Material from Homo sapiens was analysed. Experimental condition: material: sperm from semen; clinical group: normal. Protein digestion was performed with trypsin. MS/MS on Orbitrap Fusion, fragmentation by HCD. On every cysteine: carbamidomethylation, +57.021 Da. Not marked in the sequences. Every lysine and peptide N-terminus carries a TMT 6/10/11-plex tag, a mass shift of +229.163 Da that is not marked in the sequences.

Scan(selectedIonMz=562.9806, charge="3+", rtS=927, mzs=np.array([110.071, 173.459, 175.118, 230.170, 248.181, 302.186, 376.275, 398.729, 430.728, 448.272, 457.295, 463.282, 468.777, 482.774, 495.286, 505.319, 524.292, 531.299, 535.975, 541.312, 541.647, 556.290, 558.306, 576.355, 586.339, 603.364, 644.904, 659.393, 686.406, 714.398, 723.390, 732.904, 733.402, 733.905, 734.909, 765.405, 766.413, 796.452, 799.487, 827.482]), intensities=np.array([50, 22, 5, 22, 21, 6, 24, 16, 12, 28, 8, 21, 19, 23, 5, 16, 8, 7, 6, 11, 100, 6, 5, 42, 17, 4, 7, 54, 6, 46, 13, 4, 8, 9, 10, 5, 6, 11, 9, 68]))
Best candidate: VQEQLHM[Oxidation]AEK (confidence 0.99)
Modified residues: oxidation on M7
Chemical formula: C67[13C]8H125N17[15N]2O22S
Calculated monoisotopic mass: 1685.9176 Da
Matched intensity: 71%
Bonds covered: 8 of 9
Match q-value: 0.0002
Protein: Leucine zipper transcription factor-like protein 1 (LZTFL1, Q9NQ48)
Organism: Homo sapiens
Precursor neutral mass: 1685.920 Da
Order taken from the database: V1-Q2
Annotation:
541.647  precursor-CH4SO(3+)
827.482  b(5)
659.393  y(4)-CH4SO
110.071  H immonium
714.398  b(4)
576.355  y(3)
376.275  y(1)
482.774  b(6)(2+)
230.170  whole tag
586.339  b(3)
505.319  y(2)
398.729  y(5)-CH4SO(2+)
723.390  y(4)
430.728  y(5)(2+)
796.452  y(5)-CH4SO
799.487  a(5)
457.295  b(2)
686.406  a(4)
556.290  b(7)(2+)